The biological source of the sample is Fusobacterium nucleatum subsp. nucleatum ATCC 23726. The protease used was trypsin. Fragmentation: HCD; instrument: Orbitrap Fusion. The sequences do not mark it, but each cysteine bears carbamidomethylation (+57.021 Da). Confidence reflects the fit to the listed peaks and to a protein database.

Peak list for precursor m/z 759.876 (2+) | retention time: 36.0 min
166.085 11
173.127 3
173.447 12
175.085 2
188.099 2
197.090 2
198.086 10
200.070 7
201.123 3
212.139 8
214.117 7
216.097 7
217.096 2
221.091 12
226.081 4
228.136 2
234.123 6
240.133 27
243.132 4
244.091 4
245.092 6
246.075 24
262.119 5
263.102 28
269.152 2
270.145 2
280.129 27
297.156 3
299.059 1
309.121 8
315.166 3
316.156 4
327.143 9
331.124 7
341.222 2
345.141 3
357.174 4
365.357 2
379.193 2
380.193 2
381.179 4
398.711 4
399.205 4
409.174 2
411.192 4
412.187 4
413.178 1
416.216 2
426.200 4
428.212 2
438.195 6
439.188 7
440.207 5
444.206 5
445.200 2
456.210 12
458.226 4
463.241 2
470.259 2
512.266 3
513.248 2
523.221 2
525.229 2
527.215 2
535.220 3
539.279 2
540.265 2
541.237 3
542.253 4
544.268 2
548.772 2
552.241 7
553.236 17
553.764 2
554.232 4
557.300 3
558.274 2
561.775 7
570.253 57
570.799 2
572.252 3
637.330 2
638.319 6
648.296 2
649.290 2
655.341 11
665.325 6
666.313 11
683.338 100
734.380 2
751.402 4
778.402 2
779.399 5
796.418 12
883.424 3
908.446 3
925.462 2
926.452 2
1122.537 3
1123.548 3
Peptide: [+26.0157]-VNSENIIENTVNF 85%
Bond coverage: 9 of 12
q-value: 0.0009
Protein match: Oxidoreductase, 2-nitropropane dioxygenase family protein (HMPREF0397_0307, D5RAS2)
Species: Fusobacterium nucleatum
Neutral mass: 1517.737 Da
Annotation: 166.085 y1; 280.129 y2; 379.193 y3; 240.133 b2; 456.210 b4; 570.253 b5; 683.338 b6; 796.418 b7; 925.462 b8; 262.119 y2-H2O; 263.102 y2-NH3; 438.195 b4-H2O; 439.188 b4-NH3; 552.241 b5-H2O; 553.236 b5-NH3; 665.325 b6-H2O; 666.313 b6-NH3; 778.402 b7-H2O; 779.399 b7-NH3; 908.446 b8-NH3; 1122.537 b10-H2O; 1123.548 b10-NH3; 212.139 a2; 428.212 a4; 542.253 a5; 655.341 a6; 173.127 int. TV-CO; 198.086 int. NT-H2O; 201.123 int. TV; 214.117 int. VN; 216.097 int. NT; 226.081 int. EN-H2O; 228.136 int. NI; 243.132 int. IE; 244.091 int. EN; 297.156 int. NTV-H2O; 315.166 int. NTV; 331.124 int. NSE; 345.141 int. ENT; 357.174 int. ENI; 444.206 int. SENI; 458.226 int. IENT; 470.259 int. ENII